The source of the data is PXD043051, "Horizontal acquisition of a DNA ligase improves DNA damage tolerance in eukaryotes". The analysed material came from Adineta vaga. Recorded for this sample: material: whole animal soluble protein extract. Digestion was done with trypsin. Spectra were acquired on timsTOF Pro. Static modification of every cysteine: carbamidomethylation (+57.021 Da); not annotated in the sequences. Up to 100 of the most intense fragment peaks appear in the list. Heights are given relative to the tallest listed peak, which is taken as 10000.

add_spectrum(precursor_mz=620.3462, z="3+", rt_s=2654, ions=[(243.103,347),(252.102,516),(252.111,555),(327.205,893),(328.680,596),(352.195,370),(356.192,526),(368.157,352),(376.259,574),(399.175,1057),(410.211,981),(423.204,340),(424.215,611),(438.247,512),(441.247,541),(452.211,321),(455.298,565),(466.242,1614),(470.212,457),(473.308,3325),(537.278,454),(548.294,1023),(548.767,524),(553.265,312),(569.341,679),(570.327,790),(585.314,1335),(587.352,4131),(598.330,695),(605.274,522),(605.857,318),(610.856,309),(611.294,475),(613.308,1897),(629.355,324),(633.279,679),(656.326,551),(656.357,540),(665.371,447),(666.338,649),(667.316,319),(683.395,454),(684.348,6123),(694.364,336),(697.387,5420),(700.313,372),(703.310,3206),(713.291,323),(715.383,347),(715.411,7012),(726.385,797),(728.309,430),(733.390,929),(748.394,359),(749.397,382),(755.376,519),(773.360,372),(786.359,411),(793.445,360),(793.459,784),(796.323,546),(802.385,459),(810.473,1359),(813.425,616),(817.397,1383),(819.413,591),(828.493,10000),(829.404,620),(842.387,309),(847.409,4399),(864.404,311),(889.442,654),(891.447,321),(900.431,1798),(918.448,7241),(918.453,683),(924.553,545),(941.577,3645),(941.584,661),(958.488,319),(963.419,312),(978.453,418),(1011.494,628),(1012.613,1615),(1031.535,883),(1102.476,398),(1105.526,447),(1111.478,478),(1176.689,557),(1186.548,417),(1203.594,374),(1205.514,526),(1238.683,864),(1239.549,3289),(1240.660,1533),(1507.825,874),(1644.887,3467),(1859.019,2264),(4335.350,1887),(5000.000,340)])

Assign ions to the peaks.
[(376.259, "y3"), (473.308, "y4"), (587.352, "y5"), (715.411, "y6"), (828.493, "y7"), (941.577, "y8"), (1012.613, "y9"), (697.387, "y12^2+"), (1507.825, "y13"), (1644.887, "y14"), (352.195, "b3"), (466.242, "b4"), (613.308, "b5"), (684.348, "b6"), (847.409, "b7"), (918.448, "b8"), (1031.535, "b9"), (455.298, "y4-18"), (569.341, "y5-18"), (570.327, "y5-17"), (924.553, "y8-17"), (666.338, "b6-18"), (667.316, "b6-17"), (829.404, "b7-18"), (900.431, "b8-18"), (733.390, "b13-18^2+"), (438.247, "a4"), (585.314, "a5"), (819.413, "a7"), (1859.019, "p"), (252.111, "int(HN)"), (327.205, "int(PTK)"), (356.192, "int(LQN)"), (399.175, "int(HNF)"), (441.247, "int(NPTK)"), (470.212, "int(HNFA)")]

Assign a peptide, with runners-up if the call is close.
TIHNFAYAILQNPTKK (prob. 99%)

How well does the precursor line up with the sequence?
+3.6 ppm, based on a calculated m/z of 620.3440.

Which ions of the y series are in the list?
y3, y4, y5, y6, y7, y8, y9, y12, y13 and y14.

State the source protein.
Glycosyltransferase 2-like domain-containing protein (EDS130_LOCUS7106, A0A813W1G8, Adineta ricciae), residues 146 to 161 (other genes whose proteins hold it: 1).